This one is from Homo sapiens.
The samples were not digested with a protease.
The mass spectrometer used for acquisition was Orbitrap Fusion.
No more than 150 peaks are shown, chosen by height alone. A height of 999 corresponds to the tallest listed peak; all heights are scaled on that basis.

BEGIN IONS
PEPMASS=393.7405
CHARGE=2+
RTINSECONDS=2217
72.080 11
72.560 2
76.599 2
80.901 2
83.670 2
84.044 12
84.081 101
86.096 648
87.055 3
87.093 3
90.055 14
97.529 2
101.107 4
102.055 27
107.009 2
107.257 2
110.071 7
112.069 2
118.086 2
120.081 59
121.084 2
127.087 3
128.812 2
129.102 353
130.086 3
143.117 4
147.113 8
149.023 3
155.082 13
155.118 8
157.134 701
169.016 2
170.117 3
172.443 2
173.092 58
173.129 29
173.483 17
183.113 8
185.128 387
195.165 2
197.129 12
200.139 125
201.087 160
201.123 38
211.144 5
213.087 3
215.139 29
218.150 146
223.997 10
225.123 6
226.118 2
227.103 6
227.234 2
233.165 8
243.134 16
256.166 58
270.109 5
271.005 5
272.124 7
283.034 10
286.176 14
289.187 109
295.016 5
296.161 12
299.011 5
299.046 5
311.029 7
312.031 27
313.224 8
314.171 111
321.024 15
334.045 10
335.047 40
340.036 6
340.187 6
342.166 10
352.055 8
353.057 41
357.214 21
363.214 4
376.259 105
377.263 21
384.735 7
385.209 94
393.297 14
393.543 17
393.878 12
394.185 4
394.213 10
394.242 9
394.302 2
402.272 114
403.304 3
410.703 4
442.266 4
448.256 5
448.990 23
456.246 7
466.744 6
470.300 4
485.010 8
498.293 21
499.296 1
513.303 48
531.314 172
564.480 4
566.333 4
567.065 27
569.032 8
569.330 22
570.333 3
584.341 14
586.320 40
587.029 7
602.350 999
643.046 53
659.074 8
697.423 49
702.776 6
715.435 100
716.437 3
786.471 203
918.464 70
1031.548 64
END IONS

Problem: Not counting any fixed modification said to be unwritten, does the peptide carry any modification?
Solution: No, none to report.

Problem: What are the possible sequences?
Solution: ALAEIAKA (99%)

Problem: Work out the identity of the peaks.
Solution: 602.350 y6; 157.134 a2; 86.096 imm(L/I); 185.128 b2; 786.471 parent; 531.314 y5; 201.087 int(AE); 218.150 y2; 200.139 y2-H2O; 402.272 y4; 314.171 int(LAE); 289.187 y3; 84.081 imm(K-NH3); 715.435 y7; 385.209 b4; 173.092 int(AE-CO); 256.166 b3; 697.423 b7; 513.303 y5-H2O; 201.123 y2-NH3; 215.139 int(EI-CO); 102.055 imm(E); 569.330 b6; 357.214 a4; 498.293 b5; 243.134 int(EI); 90.055 y1; 584.341 y6-H2O; 296.161 int(LAE-H2O); 84.044 imm(E-H2O); 313.224 int(IAK); 384.735 parent-H2O^2+; 225.123 int(EI-H2O); 101.107 imm(K); 470.300 a5; 442.266 int(EIAK); 716.437 y7 13C; 570.333 b6 13C; 499.296 b5 13C

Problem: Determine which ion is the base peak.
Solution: m/z 602.350 is due to y6, that is, the last 6 residues (AEIAKA), charge 1+.

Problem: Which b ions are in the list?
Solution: b2, b3, b4, b5, b6 and b7.

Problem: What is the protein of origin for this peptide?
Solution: Splicing factor, proline- and glutamine-rich (SFPQ, P23246), residues 343 to 350.